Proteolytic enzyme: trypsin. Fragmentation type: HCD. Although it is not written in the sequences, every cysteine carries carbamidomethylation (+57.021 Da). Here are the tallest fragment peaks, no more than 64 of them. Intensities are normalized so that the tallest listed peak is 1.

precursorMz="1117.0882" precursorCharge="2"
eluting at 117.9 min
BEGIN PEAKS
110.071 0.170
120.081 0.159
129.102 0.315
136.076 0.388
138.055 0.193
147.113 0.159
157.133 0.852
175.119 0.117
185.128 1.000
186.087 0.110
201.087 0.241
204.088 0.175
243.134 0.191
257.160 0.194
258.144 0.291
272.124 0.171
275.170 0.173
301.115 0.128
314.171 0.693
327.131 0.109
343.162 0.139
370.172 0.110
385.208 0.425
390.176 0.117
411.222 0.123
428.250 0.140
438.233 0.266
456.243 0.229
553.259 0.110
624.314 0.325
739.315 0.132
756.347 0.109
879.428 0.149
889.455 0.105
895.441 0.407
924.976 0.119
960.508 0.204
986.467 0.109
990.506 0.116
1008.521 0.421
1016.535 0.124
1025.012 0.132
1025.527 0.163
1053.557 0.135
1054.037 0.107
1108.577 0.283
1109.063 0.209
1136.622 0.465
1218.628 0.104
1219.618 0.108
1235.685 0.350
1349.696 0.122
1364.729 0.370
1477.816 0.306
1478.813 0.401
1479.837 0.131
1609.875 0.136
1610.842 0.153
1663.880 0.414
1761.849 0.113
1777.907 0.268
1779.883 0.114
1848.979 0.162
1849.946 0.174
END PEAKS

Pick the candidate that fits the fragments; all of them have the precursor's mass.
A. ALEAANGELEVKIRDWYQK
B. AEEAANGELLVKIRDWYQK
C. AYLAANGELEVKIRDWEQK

Option A.

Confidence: almost certain, 99%
Fragment matches:
y1 147.113
y2 275.170
y3 438.233
y4 624.314
y6 895.441
y7 1008.521
y8 1136.622
y9 1235.685
y10 1364.729
y11 1477.816
y13 1663.880
y14 1777.907
y14^2+ 889.455
y15 1848.979
y15^2+ 924.976
y16^2+ 960.508
y17^2+ 1025.012
b2 185.128
b3 314.171
b4 385.208
b5 456.243
b8 756.347
b15 1609.875
y1-18 129.102
y2-18 257.160
y2-17 258.144
y7-18 990.506
b6-17 553.259
b8-17 739.315
a2 157.133
a5 428.250
p-17^2+ 1108.577
int. AN 186.087
int. EA 201.087
int. LE 243.134
int. EAA 272.124
int. NGE 301.115
imm Y 136.076
y11 isotope 1478.813